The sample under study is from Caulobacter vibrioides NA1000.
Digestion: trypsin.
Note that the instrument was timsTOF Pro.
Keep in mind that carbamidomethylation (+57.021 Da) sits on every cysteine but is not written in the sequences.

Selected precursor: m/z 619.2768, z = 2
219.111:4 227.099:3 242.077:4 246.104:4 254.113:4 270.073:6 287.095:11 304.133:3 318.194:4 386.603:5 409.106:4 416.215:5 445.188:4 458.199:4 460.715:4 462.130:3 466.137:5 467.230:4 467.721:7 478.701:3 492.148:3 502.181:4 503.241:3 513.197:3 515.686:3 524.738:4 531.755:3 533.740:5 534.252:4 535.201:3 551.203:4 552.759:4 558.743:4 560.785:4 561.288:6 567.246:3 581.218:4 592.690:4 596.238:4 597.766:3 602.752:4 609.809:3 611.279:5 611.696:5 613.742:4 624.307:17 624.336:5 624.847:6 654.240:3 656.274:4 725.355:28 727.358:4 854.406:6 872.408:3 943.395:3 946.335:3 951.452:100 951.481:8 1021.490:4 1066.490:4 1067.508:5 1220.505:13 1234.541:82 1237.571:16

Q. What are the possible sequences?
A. NGDPETFSSQR
Posterior probability: 99%

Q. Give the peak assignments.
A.
b_3-NH3	270.073
b_3	287.095
y_8-H2O²⁺	467.230
y_8-NH3²⁺	467.721
b_5	513.197
y_9-H2O²⁺	524.738
y_9²⁺	533.740
b_6-H2O	596.238
y_5	624.307
y_6	725.355
y_7	854.406
y_8	951.452
y_9	1066.490